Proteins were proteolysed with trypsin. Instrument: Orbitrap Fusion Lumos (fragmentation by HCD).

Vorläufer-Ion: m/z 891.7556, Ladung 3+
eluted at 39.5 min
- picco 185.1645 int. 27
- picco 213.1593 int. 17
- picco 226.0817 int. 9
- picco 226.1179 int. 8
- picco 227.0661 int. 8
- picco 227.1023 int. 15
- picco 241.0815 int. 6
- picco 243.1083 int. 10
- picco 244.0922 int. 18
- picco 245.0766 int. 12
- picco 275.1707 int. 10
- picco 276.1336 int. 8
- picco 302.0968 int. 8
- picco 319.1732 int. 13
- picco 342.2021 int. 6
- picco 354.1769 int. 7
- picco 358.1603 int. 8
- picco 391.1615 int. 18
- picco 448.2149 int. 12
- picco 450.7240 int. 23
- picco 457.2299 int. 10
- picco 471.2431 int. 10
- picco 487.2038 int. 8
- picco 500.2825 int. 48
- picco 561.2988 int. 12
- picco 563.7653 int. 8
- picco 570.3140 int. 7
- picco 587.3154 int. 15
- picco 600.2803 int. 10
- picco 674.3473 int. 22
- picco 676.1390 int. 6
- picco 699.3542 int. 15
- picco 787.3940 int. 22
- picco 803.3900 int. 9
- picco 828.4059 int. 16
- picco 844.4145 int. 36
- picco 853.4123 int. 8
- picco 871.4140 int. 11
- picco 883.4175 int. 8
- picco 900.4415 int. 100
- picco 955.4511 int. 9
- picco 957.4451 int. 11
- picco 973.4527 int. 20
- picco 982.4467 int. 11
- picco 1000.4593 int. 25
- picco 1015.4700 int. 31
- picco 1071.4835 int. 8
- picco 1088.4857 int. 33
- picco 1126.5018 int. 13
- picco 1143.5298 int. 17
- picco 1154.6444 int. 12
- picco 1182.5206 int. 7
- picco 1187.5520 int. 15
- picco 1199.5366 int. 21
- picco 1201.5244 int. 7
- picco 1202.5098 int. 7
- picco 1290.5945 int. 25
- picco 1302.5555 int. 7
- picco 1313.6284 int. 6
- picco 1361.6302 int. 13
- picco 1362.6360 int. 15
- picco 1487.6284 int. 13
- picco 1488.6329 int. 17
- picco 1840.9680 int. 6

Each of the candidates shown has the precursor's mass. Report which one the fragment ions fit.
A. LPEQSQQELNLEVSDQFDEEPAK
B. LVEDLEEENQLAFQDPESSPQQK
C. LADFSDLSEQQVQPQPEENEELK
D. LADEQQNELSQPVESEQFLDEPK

Best fit: B

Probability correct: 0.99
Assigned peaks: 275.1707 -> y2, 500.2825 -> y4, 587.3154 -> y5, 674.3473 -> y6, 803.3900 -> y7, 900.4415 -> y8, 450.7240 -> y8++, 1015.4700 -> y9, 1143.5298 -> y10, 1290.5945 -> y11, 1361.6302 -> y12, 213.1593 -> b2, 342.2021 -> b3, 457.2299 -> b4, 570.3140 -> b5, 699.3542 -> b6, 828.4059 -> b7, 957.4451 -> b8, 1071.4835 -> b9, 1199.5366 -> b10, 883.4175 -> y8-NH3, 1126.5018 -> y10-NH3, 1182.5206 -> b10-NH3, 185.1645 -> a2, 226.0817 -> EN-H2O internal, 226.1179 -> PQ internal, 227.0661 -> ED-H2O internal, 227.1023 -> PE internal, 243.1083 -> NQ internal, 244.0922 -> EN internal, 245.0766 -> ED internal, 276.1336 -> FQ internal, 354.1769 -> PQQ internal, 358.1603 -> EDL internal, 391.1615 -> FQD internal, 487.2038 -> EDLE internal, 1362.6360 -> y12 iso1
Further peaks fit a co-eluting peptide: EEDERVLEWDGEVDEGPELEGSR/3 at m/z 892.06, with 319.1732 -> y3, 448.2149 -> y4, 561.2988 -> y5, 787.3940 -> y7, 844.4145 -> y8, 871.4140 -> b7, 973.4527 -> y9, 1000.4593 -> b8, 1088.4857 -> y10, 1187.5520 -> y11, 1487.6284 -> b12